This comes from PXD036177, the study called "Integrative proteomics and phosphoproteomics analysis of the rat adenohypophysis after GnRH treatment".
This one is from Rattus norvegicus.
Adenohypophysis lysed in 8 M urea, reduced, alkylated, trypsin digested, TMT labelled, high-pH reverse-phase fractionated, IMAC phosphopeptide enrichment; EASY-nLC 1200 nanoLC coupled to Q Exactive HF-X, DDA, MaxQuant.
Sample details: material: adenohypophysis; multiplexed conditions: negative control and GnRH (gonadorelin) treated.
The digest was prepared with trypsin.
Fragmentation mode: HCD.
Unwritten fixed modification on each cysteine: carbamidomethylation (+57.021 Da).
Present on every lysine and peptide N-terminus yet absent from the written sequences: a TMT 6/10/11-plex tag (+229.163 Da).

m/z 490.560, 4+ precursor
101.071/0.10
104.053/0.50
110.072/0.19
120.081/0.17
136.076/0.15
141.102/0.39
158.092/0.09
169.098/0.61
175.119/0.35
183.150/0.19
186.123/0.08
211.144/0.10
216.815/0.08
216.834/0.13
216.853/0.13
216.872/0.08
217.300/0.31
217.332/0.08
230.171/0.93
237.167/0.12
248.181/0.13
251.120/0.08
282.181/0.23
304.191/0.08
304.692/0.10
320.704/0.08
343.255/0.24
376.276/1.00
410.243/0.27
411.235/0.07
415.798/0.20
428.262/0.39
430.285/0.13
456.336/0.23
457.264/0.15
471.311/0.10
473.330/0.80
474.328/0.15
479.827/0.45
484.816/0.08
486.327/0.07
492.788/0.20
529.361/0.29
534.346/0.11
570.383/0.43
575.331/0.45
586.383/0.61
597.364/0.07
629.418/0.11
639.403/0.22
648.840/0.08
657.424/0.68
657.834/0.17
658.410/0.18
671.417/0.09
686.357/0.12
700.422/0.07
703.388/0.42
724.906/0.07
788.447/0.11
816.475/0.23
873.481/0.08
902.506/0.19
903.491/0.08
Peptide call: LINSMNVQKPK
ID confidence: 99%
Next best: -
Modifications: only the fixed ones
Elemental formula: C79[13C]12H158N19[15N]3O22S
Calculated mass: 1958.1955 Da
Share of listed intensity explained: 44%
Bonds covered: 9 of 10
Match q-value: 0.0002
From protein: A-kinase anchor protein SPHKAP (Sphkap, P0C6C0)
Organism: Rattus norvegicus
Precursor neutral mass: 1958.211 Da
Residues whose order the peaks leave open: S4-M5
Peak annotations:
101.071/0.10 <Imm-Q>
104.053/0.50 <Imm-M>
110.072/0.19 <?>
120.081/0.17 <?>
136.076/0.15 <?>
141.102/0.39 <?>
158.092/0.09 <?>
169.098/0.61 <?>
175.119/0.35 <?>
183.150/0.19 <?>
186.123/0.08 <?>
211.144/0.10 <?>
216.815/0.08 <?>
216.834/0.13 <?>
216.853/0.13 <?>
216.872/0.08 <?>
217.300/0.31 <?>
217.332/0.08 <?>
230.171/0.93 <intact tag>
237.167/0.12 <y2++>
248.181/0.13 <?>
251.120/0.08 <?>
282.181/0.23 <?>
304.191/0.08 <?>
304.692/0.10 <?>
320.704/0.08 <?>
343.255/0.24 <b1+>
376.276/1.00 <y1+>
410.243/0.27 <?>
411.235/0.07 <?>
415.798/0.20 <y3++>
428.262/0.39 <?>
430.285/0.13 <?>
456.336/0.23 <b2+>
457.264/0.15 <?>
471.311/0.10 <y4-NH3++>
473.330/0.80 <y2+>
474.328/0.15 <?>
479.827/0.45 <y4++>
484.816/0.08 <?>
486.327/0.07 <internal QK>
492.788/0.20 <?>
529.361/0.29 <y5++>
534.346/0.11 <?>
570.383/0.43 <b3+>
575.331/0.45 <?>
586.383/0.61 <y6++>
597.364/0.07 <?>
629.418/0.11 <?>
639.403/0.22 <b4-H2O+>
648.840/0.08 <?>
657.424/0.68 <?>
657.834/0.17 <?>
658.410/0.18 <?>
671.417/0.09 <?>
686.357/0.12 <?>
700.422/0.07 <?>
703.388/0.42 <?>
724.906/0.07 <?>
788.447/0.11 <?>
816.475/0.23 <?>
873.481/0.08 <?>
902.506/0.19 <b6+>
903.491/0.08 <?>